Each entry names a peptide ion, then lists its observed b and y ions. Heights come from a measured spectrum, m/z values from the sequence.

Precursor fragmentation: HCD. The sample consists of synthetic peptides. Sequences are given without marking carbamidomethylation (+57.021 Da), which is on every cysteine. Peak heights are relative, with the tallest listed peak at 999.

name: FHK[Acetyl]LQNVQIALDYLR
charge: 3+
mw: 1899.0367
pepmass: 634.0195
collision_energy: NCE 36
mz: [175.119,285.135,348.695,405.716,451.266,455.240,566.293,568.324,679.377,696.383,750.414,810.426,863.499,909.494,991.557,1037.553]
rel_int: [490,300,110,180,619,799,360,320,529,280,999,490,739,190,539,70]
label: ["y1","b2","b5(2+)","b6(2+)","y3","b3","y4","b4","y5","b5","y6","b6","y7","b7","y8","b8"]

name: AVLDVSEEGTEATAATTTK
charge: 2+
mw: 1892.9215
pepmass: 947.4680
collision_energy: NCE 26
mz: [147.113,171.113,284.197,399.224,450.256,498.292,521.293,585.324,592.330,693.378,748.360,764.415,843.409,862.415,893.457,994.505,1051.527,1180.569,1309.612,1396.644,1495.712,1610.739]
rel_int: [40,180,90,450,110,160,150,70,90,110,80,150,60,549,130,160,539,480,410,999,180,210]
label: ["y1","b2","b3","b4","y4","b5","y5","b6","y6","y7","y15(2+)","y8","b8","y17(2+)","y9","y10","y11","y12","y13","y14","y15","y16"]

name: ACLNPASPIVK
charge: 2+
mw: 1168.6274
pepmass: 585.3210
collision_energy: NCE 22
mz: [147.113,232.075,246.181,345.159,356.224,413.245,456.318,459.202,469.787,543.350,549.802,556.255,614.387,627.292,711.440,714.324,825.483,924.461,938.567,1023.529]
rel_int: [70,579,30,270,50,20,110,380,50,70,80,10,40,20,999,40,440,10,330,40]
label: ["y1","b2","y2","b3","y7(2+)","y8(2+)","y4","b4","y9(2+)","y5","y10(2+)","b5","y6","b6","y7","b7","y8","b9","y9","b10"]

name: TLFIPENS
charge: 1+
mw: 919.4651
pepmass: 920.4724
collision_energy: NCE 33
mz: [215.139,220.093,349.135,362.207,446.188,559.272]
rel_int: [579,220,70,589,999,90]
label: ["b2","y2","y3","b3","y4","y5"]

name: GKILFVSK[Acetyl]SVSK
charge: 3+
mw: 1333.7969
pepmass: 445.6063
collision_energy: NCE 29
mz: [147.113,186.124,234.145,295.679,299.208,333.213,339.195,388.729,412.292,420.245,559.360,590.351,658.429,677.383,745.461,776.451,923.520]
rel_int: [100,90,180,30,80,40,150,50,140,280,460,210,80,999,10,130,20]
label: ["y1","b2","y2","y5(2+)","b3","y3","y6(2+)","y7(2+)","b4","y4","b5","y5","b6","y6","b7","y7","y8"]

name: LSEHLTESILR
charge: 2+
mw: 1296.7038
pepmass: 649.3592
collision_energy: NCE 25
mz: [175.119,201.123,288.203,330.166,401.287,449.219,467.225,484.780,488.319,549.301,562.303,580.309,592.817,617.362,681.357,718.409,810.399,831.493,897.431,968.552,1010.515,1097.595,1123.599,1184.627]
rel_int: [150,50,60,10,40,30,350,999,180,529,50,460,679,190,90,939,90,589,30,170,30,60,60,20]
label: ["y1","b2","y2","b3","y3","b8(2+)","b4","y8(2+)","y4","y9(2+)","b10(2+)","b5","y10(2+)","y5","b6","y6","b7","y7","b8","y8","b9","y9","b10","y10"]

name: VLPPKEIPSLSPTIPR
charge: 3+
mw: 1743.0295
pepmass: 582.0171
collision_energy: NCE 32
mz: [175.119,213.160,272.172,292.182,335.698,385.256,484.282,486.303,583.356,664.403,669.393,670.388,717.919,766.446,777.487,783.472,870.504,961.572,967.557,1080.641,1209.684,1337.779]
rel_int: [30,230,120,470,90,60,30,180,789,20,40,350,90,999,60,60,60,20,280,30,40,20]
label: ["y1","b2","y2","y5(2+)","y6(2+)","y3","y9(2+)","y4","y5","b6","y12(2+)","y6","y13(2+)","y14(2+)","b7","y7","y8","b9","y9","y10","y11","y12"]

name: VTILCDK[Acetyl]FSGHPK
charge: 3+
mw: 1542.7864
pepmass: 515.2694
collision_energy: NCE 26
mz: [201.123,244.166,314.207,336.677,381.224,421.730,427.292,438.246,479.243,525.278,559.258,615.800,672.346,722.866,842.452,872.455,957.479,1117.510,1230.594]
rel_int: [200,170,20,20,10,30,10,60,30,170,370,649,999,549,60,20,100,170,60]
label: ["b2","y2","b3","y6(2+)","y3","y7(2+)","b4","y4","y8(2+)","y5","y9(2+)","y10(2+)","y6","y12(2+)","y7","b7","y8","y9","y10"]